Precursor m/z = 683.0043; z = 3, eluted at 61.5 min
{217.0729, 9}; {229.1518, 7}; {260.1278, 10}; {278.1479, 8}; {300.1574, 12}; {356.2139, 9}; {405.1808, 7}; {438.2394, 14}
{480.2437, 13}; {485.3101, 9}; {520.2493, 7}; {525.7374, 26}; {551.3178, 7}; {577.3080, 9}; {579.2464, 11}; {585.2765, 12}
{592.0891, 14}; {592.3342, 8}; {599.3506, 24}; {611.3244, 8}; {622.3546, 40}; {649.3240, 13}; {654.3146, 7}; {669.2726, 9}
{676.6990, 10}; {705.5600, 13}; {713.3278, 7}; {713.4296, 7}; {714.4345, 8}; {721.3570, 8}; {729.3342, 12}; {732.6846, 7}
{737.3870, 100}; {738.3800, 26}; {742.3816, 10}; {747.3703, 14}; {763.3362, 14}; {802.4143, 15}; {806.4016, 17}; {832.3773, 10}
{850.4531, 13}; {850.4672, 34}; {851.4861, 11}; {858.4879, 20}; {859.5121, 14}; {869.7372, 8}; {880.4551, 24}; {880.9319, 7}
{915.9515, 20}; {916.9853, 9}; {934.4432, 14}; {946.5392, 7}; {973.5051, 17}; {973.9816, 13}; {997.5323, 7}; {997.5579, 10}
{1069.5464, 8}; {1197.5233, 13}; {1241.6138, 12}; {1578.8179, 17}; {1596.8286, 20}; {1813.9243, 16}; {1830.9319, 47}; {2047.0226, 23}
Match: TDAYQKVEDFIDALYQK
Match confidence: very strong
Theoretical neutral mass: 2045.9946 Da; Share of listed intensity explained: 49%; Cleavages seen: 12 of 16; Protein match: ROK family protein (D1632_01610, A0A3M7LF31); Taxon: Chryseobacterium nematophagum; Neutral mass: 2045.991 Da
Assigned peaks:
{217.0729, 9} [unknown]; {229.1518, 7} [unknown]; {260.1278, 10} [a3]; {278.1479, 8} [unknown]; {300.1574, 12} [int(IDA)]; {356.2139, 9} [unknown]; {405.1808, 7} [unknown]; {438.2394, 14} [y3]
{480.2437, 13} [unknown]; {485.3101, 9} [unknown]; {520.2493, 7} [unknown]; {525.7374, 26} [b9^2]; {551.3178, 7} [y4]; {577.3080, 9} [unknown]; {579.2464, 11} [b5]; {585.2765, 12} [unknown]
{592.0891, 14} [unknown]; {592.3342, 8} [unknown]; {599.3506, 24} [unknown]; {611.3244, 8} [unknown]; {622.3546, 40} [y5]; {649.3240, 13} [y16^3]; {654.3146, 7} [unknown]; {669.2726, 9} [unknown]
{676.6990, 10} [unknown]; {705.5600, 13} [unknown]; {713.3278, 7} [b12^2]; {713.4296, 7} [unknown]; {714.4345, 8} [unknown]; {721.3570, 8} [unknown]; {729.3342, 12} [unknown]; {732.6846, 7} [unknown]
{737.3870, 100} [y6]; {738.3800, 26} [unknown]; {742.3816, 10} [unknown]; {747.3703, 14} [unknown]; {763.3362, 14} [unknown]; {802.4143, 15} [unknown]; {806.4016, 17} [b7]; {832.3773, 10} [unknown]
{850.4531, 13} [unknown]; {850.4672, 34} [y7]; {851.4861, 11} [unknown]; {858.4879, 20} [unknown]; {859.5121, 14} [unknown]; {869.7372, 8} [unknown]; {880.4551, 24} [y14^2]; {880.9319, 7} [unknown]
{915.9515, 20} [y15^2]; {916.9853, 9} [unknown]; {934.4432, 14} [unknown]; {946.5392, 7} [unknown]; {973.5051, 17} [unknown]; {973.9816, 13} [unknown]; {997.5323, 7} [y8]; {997.5579, 10} [unknown]
{1069.5464, 8} [unknown]; {1197.5233, 13} [b10]; {1241.6138, 12} [y10]; {1578.8179, 17} [y13-18]; {1596.8286, 20} [y13]; {1813.9243, 16} [y15-17]; {1830.9319, 47} [y15]; {2047.0226, 23} [unknown]

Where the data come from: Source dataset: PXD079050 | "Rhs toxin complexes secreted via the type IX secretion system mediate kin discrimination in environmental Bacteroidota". The analysed material came from Chryseobacterium nematophagum. Sample conditions: material: culture supernatant (secreted proteins); time: overnight culture; extract: TCA precipitation. Digestion protease: trypsin. Mass spectrometer: timsTOF HT.